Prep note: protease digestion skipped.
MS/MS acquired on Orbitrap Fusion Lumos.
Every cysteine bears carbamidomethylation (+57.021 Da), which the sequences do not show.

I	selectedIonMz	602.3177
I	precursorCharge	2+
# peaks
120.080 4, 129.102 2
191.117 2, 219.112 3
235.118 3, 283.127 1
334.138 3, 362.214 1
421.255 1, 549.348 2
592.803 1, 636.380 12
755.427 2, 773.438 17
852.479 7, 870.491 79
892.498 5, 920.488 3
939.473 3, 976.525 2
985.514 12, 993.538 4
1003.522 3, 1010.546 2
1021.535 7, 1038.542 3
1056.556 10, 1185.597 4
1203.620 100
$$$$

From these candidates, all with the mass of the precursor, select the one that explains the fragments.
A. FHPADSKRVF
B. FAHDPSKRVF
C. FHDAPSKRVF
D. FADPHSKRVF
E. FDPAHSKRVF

Candidate D. The b and y ions that match come to 6 for A, 8 for B, 6 for C, 11 for D and 7 for E.

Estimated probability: 99%
Peak labels: 120.080 [F immonium], 191.117 [a2], 219.112 [b2], 235.118 [int. PH], 334.138 [b3], 421.255 [y3], 549.348 [y4], 636.380 [y5], 755.427 [y6-H2O], 773.438 [y6], 852.479 [y7-H2O], 870.491 [y7], 939.473 [b8], 985.514 [y8], 1010.546 [a9], 1038.542 [b9], 1056.556 [y9], 1203.620 [precursor]